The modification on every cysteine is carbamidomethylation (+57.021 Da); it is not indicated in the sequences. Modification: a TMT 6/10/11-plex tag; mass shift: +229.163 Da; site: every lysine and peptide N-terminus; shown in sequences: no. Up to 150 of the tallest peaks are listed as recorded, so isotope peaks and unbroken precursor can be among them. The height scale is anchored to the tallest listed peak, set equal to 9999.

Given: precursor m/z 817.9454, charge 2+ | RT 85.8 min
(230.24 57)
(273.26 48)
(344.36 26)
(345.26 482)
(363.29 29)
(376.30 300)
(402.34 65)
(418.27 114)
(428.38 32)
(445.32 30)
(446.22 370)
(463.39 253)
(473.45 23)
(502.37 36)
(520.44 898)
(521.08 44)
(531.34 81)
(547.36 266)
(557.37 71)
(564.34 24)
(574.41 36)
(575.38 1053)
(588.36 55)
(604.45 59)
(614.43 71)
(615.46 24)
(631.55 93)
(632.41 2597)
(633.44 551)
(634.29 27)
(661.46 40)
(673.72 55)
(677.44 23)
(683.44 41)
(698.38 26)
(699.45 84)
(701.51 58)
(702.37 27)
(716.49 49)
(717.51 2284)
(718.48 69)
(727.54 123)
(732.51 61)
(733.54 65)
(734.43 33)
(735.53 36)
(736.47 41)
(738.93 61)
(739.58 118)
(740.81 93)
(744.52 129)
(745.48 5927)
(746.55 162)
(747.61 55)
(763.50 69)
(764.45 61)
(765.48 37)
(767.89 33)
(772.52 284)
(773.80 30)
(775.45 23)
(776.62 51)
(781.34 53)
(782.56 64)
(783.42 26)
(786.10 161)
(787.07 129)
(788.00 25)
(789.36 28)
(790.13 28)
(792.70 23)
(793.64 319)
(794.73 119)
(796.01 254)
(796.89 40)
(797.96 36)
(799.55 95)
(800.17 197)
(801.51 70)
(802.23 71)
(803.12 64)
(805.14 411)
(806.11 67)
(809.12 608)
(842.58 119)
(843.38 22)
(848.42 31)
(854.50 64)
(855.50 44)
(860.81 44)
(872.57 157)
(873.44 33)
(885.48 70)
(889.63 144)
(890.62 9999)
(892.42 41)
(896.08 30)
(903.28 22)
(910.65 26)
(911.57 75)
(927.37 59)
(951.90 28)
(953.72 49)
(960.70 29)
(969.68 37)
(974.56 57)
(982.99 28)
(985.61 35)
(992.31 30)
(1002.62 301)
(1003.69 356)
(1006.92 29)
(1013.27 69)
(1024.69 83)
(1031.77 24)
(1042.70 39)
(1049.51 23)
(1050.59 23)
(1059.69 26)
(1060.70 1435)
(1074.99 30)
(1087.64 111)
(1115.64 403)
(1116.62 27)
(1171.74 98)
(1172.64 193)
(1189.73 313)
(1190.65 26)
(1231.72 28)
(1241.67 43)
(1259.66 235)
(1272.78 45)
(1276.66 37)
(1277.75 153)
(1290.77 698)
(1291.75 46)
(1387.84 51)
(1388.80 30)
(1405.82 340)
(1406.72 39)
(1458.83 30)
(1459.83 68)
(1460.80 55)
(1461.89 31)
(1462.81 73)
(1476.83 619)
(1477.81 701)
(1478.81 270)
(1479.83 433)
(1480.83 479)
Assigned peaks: 345.26 [b1], 376.30 [y1], 463.39 [y2], 520.44 [y3], 547.36 [a3], 575.38 [b3], 632.41 [b4], 717.51 [a5], 745.48 [b5], 746.55 [b5 M+1], 793.64 [y5], 794.73 [y5 M+1], 809.12 [prec-H2O(2+)], 890.62 [y6], 1002.62 [b7], 1003.69 [y7], 1060.70 [y8], 1115.64 [b8], 1116.62 [b8 M+1], 1189.73 [y9], 1190.65 [y9 M+1], 1259.66 [b10], 1290.77 [y10], 1291.75 [y10 M+1]
First choice: DTEGIPCLGSK, 0.99
PTMs: only the fixed ones | Chemical formula: C64[13C]8H121N15[15N]2O23S | Calculated monoisotopic mass: 1633.8751 Da | Error: +0.7 ppm | Bonds covered: 10 of 10 | Source protein: DNA nucleotidylexotransferase (DNTT, P04053) | Residues: 210-220 | Protein's organism: Homo sapiens | Residues the ladder does not order: none

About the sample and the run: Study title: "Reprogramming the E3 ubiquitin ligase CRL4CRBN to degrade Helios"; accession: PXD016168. Source organism: Homo sapiens. Sample conditions: run type: fraction series; strain: Jurkat; material: cells; health: T-cell acute lymphoblastic leukemia cell line; time: 4 hours; tmt channels: vehicle (DMSO) x3, ALV1 1 µM, ALV2 1 µM; fraction: 14. Proteins were proteolysed with trypsin. Instrument: Orbitrap Fusion Lumos, CID. Expect fragment mass errors of up to 0.5 m/z.